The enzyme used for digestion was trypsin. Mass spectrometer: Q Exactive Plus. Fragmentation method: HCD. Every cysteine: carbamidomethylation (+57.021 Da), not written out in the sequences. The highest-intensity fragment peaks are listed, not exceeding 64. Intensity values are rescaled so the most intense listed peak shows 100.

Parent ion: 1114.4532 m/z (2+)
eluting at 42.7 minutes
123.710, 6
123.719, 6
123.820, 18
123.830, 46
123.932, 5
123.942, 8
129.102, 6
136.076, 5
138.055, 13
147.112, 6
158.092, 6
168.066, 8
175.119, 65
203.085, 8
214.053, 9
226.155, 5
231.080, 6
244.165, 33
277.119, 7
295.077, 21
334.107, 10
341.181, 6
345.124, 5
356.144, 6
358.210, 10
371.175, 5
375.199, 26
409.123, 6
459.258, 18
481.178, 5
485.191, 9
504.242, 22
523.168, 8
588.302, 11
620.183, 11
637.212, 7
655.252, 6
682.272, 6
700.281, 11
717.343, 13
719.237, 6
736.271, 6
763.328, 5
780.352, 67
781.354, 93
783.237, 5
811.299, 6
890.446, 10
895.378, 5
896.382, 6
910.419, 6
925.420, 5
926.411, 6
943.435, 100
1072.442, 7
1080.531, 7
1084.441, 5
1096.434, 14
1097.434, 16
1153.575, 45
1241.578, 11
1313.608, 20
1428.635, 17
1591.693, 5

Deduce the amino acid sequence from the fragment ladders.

The 2+ precursor ion, m/z 1114.4532, has neutral mass 2226.892 Da.

y series, C-terminal residue first, counted from water plus a proton (19.018):
y1 147.112: +128.094 = K
y2 244.165: +97.053 = P
y3 358.210: +114.045 = N
y4 459.258: +101.048 = T
y5 588.302: +129.044 = E
y6 717.343: +129.041 = E
y8 943.435: +226.092 = possibly E + P
y10 1153.575: +210.140 = possibly L/I + P
y11 1313.608: +160.033 = C(+57.02)
y12 1428.635: +115.027 = D
y13 1591.693: +163.058 = Y
Remaining mass between the last y ion and MH+: 636.21 = a stretch that the mass alone does not identify

b series from the N-terminal end, starting value H+ (1.007):
b2 295.077: +294.070 = perhaps M(+15.99) + M(+15.99)
b3 409.123: +114.046 = N
b4 523.168: +114.045 = N
b5 637.212: +114.044 = N

These steps get as far as [294.070 Da]NNNYDC[210.140 Da][226.092 Da]EETNPK, leaving the gaps open.

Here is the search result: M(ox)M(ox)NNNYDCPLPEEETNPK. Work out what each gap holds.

M(ox)M(ox) accounts for the 294.070 gap (calc. 294.071).
PL accounts for the 210.140 gap (calc. 210.137).
PE accounts for the 226.092 gap (calc. 226.095).
The peptide's calculated mass is 2226.887 Da.

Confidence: 99%
Ions assigned: 129.102 = y1-H2O; 136.076 = Imm-Y; 147.112 = y1; 226.155 = y2-H2O; 231.080 = b2-CH4SO; 244.165 = y2; 295.077 = b2; 341.181 = y3-NH3; 345.124 = b3-CH4SO; 356.144 = int(PEE); 358.210 = y3; 371.175 = int(CPL); 409.123 = b3; 459.258 = y4; 485.191 = int(PEEE); 523.168 = b4; 588.302 = y5; 620.183 = b5-NH3; 637.212 = b5; 700.281 = int(PEEETN); 717.343 = y6; 736.271 = b6-CH4SO; 783.237 = b6-NH3; 925.420 = y8-H2O; 926.411 = y8-NH3; 943.435 = y8; 1153.575 = y10; 1313.608 = y11; 1428.635 = y12; 1591.693 = y13